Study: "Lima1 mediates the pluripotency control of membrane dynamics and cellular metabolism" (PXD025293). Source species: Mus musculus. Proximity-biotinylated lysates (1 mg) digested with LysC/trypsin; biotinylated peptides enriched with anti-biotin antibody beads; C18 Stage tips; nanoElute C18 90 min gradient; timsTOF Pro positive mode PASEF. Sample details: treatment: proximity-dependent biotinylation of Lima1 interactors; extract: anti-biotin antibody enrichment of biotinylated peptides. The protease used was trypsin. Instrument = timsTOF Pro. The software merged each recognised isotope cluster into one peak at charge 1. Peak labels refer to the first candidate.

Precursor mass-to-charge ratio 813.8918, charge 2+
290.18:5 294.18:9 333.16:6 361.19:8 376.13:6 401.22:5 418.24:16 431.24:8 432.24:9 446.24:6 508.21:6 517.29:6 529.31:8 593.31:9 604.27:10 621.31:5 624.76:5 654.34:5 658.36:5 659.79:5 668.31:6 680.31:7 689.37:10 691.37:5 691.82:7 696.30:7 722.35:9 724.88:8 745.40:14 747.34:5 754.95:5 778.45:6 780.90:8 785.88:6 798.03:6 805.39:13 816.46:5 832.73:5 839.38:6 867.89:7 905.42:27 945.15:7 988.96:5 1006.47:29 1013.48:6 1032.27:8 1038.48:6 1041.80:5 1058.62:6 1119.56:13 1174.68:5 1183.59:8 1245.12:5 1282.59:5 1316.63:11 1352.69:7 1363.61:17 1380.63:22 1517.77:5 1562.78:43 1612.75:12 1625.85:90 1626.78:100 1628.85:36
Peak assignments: y2 +FK 294.18 | y3 +H 431.24 | y5 +QV 658.36 | y6 +S 745.40 | y7 +C(cam) 905.42 | y8 +T 1006.47 | y9 +L 1119.56 | y11 +NM(ox) 1380.63 | b3 +FVN 361.19 | b5 +M(ox)L 621.31 | b6 +T 722.35 | y11-CH4SO 1316.63 | y11-NH3 1363.61 | b5-NH3 604.27 | a5 593.31
Shortlist: {"FVNM(ox)LTC(cam)SQVHFK": "99%"}
Mods: oxidation on M4 and carbamidomethylation on C7 | Error: -0.2 ppm | Share of listed intensity explained: 26% | Backbone bonds with an ion: 9 of 12 | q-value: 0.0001 | Peptide ends: one end was not made by the enzyme